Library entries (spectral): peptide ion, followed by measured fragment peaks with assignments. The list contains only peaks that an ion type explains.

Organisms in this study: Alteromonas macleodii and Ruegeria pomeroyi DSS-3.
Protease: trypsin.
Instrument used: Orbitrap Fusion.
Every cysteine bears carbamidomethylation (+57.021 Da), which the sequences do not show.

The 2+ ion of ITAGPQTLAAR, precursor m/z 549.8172
(158.092, 25) y1-NH3
(175.119, 100) y1
(187.144, 32) a2
(197.128, 49) b2-H2O
(215.139, 27) b2
(226.118, 16) int AGP
(229.131, 15) y2-NH3
(246.156, 36) y2
(317.193, 13) y3
(370.211, 11) y7-NH3(2+)
(378.721, 37) y7(2+)
(430.277, 14) y4
(531.324, 35) y5
(659.386, 13) y6
(756.434, 36) y7
(884.494, 68) y9
(985.543, 20) y10
Reliability: 99%

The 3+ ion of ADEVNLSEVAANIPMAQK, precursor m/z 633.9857
(159.076, 8) a2
(171.113, 6) int VA
(183.112, 6) int LS-H2O
(186.087, 9) int AN
(187.071, 20) b2
(200.103, 4) int AQ
(200.139, 12) int NL-CO
(201.105, 7) int PM-CO
(201.123, 5) int LS
(214.118, 4) int VN
(217.081, 7) int SE
(228.134, 8) int NL
(229.100, 8) int PM
(229.119, 3) int EV
(245.076, 6) int DE
(257.124, 6) int AAN
(257.160, 6) y2-H2O
(258.144, 8) y2-NH3
(275.171, 7) y2
(287.654, 8) y5(2+)
(300.135, 10) int PMA
(316.114, 18) b3
(316.150, 4) int SEV
(346.208, 18) y3
(387.187, 4) a4
(415.182, 5) b4
(428.195, 13) int PMAQ
(477.248, 7) y4
(529.220, 4) b5
(557.272, 7) y5-NH3
(574.301, 100) y5
(625.279, 4) b6-NH3
(642.308, 8) b6
(687.386, 10) y6
(801.427, 13) y7
(840.371, 8) b8-H2O
(841.355, 5) b8-NH3
(855.441, 4) y8-NH3
(858.382, 9) b8
(872.466, 15) y8
(926.471, 4) y9-NH3
(943.501, 11) y9
(957.460, 6) b9
Reliability: 99%

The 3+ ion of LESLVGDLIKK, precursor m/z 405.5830
(173.128, 100) int SL-CO
(185.165, 11) int LV-CO
(189.087, 5) int ES-CO
(199.071, 11) int ES-H2O
(199.181, 3) int LI-CO
(201.123, 41) int SL
(213.159, 4) int LV
(215.139, 70) a2
(217.082, 7) int ES
(227.175, 3) int LI
(229.118, 3) int DL
(242.186, 12) int IK
(243.134, 30) b2
(251.191, 4) y4(2+)
(257.197, 10) y2-H2O
(258.179, 3) y2-NH3
(272.124, 14) int VGD
(275.207, 40) y2
(286.139, 33) int GDL
(300.191, 3) y5-NH3(2+)
(312.155, 23) b3-H2O
(330.166, 15) b3
(337.216, 4) y6(2+)
(357.213, 10) int SLVG
(385.208, 15) int LVGD
(386.749, 12) y7(2+)
(388.291, 14) y3
(399.223, 13) int GDLI
(415.254, 2) a4
(425.237, 5) b4-H2O
(443.249, 2) b4
(470.297, 6) int DLIK
(486.809, 5) y9(2+)
(501.375, 15) y4
(542.323, 5) b5
(616.402, 8) y5
(655.411, 3) y6-H2O
(673.423, 72) y6
(754.482, 3) y7-H2O
(772.491, 54) y7
(885.580, 5) y8
Reliability: 99%

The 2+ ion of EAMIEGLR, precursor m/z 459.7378
(158.092, 12) y1-NH3
(173.092, 27) a2
(175.119, 52) y1
(183.076, 13) b2-H2O
(201.087, 25) b2
(215.139, 10) int IE-CO
(217.137, 24) int MI-CO
(243.132, 6) int IE
(245.132, 5) int MI
(271.176, 6) y2-NH3
(288.204, 7) y2
(300.155, 5) int IEG
(314.115, 17) b3-H2O
(328.195, 5) y3-NH3
(345.224, 60) y3
(457.240, 5) y4-NH3
(474.267, 100) y4
(587.351, 62) y5
(718.388, 33) y6
(789.423, 7) y7
Reliability: 99%